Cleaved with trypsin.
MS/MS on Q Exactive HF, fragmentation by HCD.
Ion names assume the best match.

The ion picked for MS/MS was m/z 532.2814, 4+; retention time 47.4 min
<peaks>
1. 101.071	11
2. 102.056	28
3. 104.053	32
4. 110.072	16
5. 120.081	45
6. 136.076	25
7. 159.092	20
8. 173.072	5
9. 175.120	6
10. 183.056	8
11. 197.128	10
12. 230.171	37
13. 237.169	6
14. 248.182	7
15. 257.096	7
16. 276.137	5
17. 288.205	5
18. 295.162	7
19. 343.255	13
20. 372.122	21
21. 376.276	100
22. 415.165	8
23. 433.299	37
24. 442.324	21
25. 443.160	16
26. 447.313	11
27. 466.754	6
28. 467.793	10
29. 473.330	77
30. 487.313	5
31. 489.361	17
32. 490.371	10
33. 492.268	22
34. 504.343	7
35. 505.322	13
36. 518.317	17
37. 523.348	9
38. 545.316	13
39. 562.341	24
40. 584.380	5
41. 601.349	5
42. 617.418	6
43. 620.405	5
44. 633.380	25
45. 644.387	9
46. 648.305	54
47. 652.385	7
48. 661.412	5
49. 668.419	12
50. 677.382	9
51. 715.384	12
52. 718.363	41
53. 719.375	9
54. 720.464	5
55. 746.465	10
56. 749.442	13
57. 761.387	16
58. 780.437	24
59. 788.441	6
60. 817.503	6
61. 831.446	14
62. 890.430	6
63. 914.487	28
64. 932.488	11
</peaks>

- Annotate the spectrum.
  101.071 -> Q immonium, 102.056 -> E immonium, 120.081 -> F immonium, 230.171 -> intact tag, 376.276 -> y1+, 433.299 -> y2+, 545.316 -> y3-NH3+, 562.341 -> y3+, 633.380 -> y4+, 648.305 -> b4+, 746.465 -> y5+, 761.387 -> b5+, 817.503 -> y6+, 890.430 -> b6+

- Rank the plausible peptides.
  [+229.1629]-TSDDIESGFQALAEGK[+229.1629]
Confidence: almost certain, 99%
Also possible: none close

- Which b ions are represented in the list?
  b4, b5 and b6.

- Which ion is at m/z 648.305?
  m/z 648.305 is due to b4+, that is, the first 4 residues (TSDD), charge 1+.

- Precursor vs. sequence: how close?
  Error in ppm: +0.9 (calculated m/z 532.2809).

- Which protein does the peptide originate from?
  Spectrin alpha chain, erythrocytic 1 (Spta1, D4A678), residues 2349 to 2364.